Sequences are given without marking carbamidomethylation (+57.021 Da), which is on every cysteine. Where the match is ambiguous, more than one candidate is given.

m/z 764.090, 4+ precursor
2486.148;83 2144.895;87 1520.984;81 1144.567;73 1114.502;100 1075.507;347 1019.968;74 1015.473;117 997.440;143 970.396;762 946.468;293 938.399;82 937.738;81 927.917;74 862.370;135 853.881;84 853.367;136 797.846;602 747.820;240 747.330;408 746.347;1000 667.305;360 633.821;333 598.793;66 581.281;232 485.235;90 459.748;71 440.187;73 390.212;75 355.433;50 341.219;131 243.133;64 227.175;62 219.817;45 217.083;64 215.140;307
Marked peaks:
970.40  y17++
797.85  y14++
747.33  y13++
667.31  y12++
215.14  a2
581.28  y10++
997.44  b8-H2O
853.37  y15-H2O++
862.37  y15++
1015.47  b8
938.40  b16-NH3++
937.74  y24+++
390.21  b3
217.08  int(SE)
243.13  b2
Assignment: ELFSSHQWVSEETCGDEDSLAREEGR
Match probability: 90%
Modifications: only the fixed ones | Elemental formula: C126H189N37O50S | Theoretical neutral mass: 3052.3105 Da | Backbone bonds with an ion: 9 of 25 | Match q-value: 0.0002 | From protein: Tyrosine-protein phosphatase non-receptor type 1 (Ptpn1, P35821) | Location: 326-351 | Species: Mus musculus | Order taken from the database: E1-L2, S4-W8, S10-E11, G15-D16, E17-R26

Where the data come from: Source organism: Mus musculus. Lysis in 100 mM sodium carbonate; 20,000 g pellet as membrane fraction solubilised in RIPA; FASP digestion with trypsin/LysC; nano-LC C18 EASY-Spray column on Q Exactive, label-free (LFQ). Sample conditions: strain: EL4; tumor type: T cell lymphoma; extract: membrane-enriched fraction. Digest: trypsin. Fragmentation was carried out by HCD, with Q Exactive as the instrument.